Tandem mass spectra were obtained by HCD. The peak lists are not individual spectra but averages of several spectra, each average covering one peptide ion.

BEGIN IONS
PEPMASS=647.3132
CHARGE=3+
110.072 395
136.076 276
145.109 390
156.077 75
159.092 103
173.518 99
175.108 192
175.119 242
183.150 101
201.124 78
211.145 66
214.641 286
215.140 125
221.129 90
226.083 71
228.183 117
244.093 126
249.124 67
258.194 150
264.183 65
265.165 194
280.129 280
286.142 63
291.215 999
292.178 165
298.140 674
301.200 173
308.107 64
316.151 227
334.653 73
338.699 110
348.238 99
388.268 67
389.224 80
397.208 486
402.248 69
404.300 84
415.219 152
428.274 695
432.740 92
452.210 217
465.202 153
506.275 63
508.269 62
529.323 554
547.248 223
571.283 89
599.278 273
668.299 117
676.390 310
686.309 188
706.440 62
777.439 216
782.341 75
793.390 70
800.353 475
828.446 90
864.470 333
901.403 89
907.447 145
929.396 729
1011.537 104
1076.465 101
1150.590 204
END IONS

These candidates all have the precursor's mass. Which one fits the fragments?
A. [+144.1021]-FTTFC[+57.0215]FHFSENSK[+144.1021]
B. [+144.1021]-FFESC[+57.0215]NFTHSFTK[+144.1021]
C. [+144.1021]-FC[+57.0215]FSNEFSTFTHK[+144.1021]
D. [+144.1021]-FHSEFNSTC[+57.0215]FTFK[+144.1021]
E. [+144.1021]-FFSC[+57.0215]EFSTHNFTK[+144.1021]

Option C.

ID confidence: very strong
Annotation:
291.215: y1
929.396: b6
428.274: y2
529.323: y3
800.353: b5
110.072: imm(H)
145.109: cleaved tag
864.470: y6
676.390: y4
214.641: y2^2+
599.278: b3
452.210: b2
777.439: y5
265.165: y3^2+
686.309: b4
292.178: b1
465.202: EFST internal
244.093: NE internal
215.140: y2^2+ M+1
668.299: b4-H2O
338.699: y4^2+
1011.537: y7
1076.465: b7
432.740: y6^2+
221.129: TF-CO internal
901.403: a6
571.283: a3
389.224: y5^2+
782.341: b5-H2O
226.083: NE-H2O internal
249.124: TF internal
264.183: a1
308.107: C[+57.0215]F internal
506.275: y7^2+